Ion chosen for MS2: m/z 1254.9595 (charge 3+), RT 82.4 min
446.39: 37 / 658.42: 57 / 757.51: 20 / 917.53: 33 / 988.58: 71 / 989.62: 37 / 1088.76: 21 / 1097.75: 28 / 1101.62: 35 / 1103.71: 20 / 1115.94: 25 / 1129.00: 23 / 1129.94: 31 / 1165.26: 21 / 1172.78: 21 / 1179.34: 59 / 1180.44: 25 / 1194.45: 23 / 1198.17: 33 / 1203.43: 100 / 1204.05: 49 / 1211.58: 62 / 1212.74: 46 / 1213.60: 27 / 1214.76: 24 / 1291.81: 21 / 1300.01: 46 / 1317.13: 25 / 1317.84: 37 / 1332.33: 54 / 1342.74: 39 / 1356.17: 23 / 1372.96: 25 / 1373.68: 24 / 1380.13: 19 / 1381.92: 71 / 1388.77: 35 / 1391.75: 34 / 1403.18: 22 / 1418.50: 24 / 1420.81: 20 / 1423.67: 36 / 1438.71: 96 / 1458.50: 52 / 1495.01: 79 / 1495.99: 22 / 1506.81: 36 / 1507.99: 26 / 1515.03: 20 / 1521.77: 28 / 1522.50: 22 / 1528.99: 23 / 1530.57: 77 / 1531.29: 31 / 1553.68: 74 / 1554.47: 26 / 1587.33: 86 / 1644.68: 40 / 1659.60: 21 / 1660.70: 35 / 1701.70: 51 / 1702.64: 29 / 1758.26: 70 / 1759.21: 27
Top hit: TM[Oxidation]INDIALLELDRPVHC[Carbamidomethyl]SYYIQLAC[Carbamidomethyl]VPDASLR
Assignment confidence: secure
Runners-up: none in contention
PTMs: oxidation on M2, carbamidomethylation on C17 and carbamidomethylation on C25
Theoretical neutral mass: 3761.8579 Da
Precursor error: -0.3 ppm
Matched intensity: 48%
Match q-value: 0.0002
Residues whose order the peaks leave open: T1-M2, D5-I6, L11-D12, P14-Y19, I21-Q22, P27-D28, A29-R32
Interpreted peaks: 1203.43 = y20^2, 1438.71 = y24^2, 1495.01 = y25^2, 1530.57 = y26^2, 1553.68 = b26^2, 1381.92 = y23^2, 988.58 = y9, 1758.26 = y30^2, 658.42 = y6, 1701.70 = y29^2, 1644.68 = y28^2, 1342.74 = y12, 989.62 = y9 isotope, 446.39 = y4, 1423.67 = b24^2, 1101.62 = y10, 917.53 = y8, 1129.94 = b19^2, 1372.96 = y23-H2O^2, 1317.13 = y22^2, 1194.45 = y20-H2O^2, 1659.60 = b28^2, 757.51 = y7, 1515.03 = b13

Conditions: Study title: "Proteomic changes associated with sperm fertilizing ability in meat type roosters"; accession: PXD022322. Organism: Gallus gallus. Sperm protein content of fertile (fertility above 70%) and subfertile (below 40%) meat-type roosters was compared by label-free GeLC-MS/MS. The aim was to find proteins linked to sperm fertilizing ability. Sperm proteins separated by SDS-PAGE, gel slices reduced, alkylated, trypsin digested; nanoLC (C18, 90 min gradient) on LTQ Orbitrap Velos, positive DDA, CID, triplicate injections. Conditions of this sample: material: spermatozoa. Protease for the digest: trypsin. The peptides were measured on LTQ Orbitrap Velos. The fragment scans are low resolution (about ±0.5 m/z).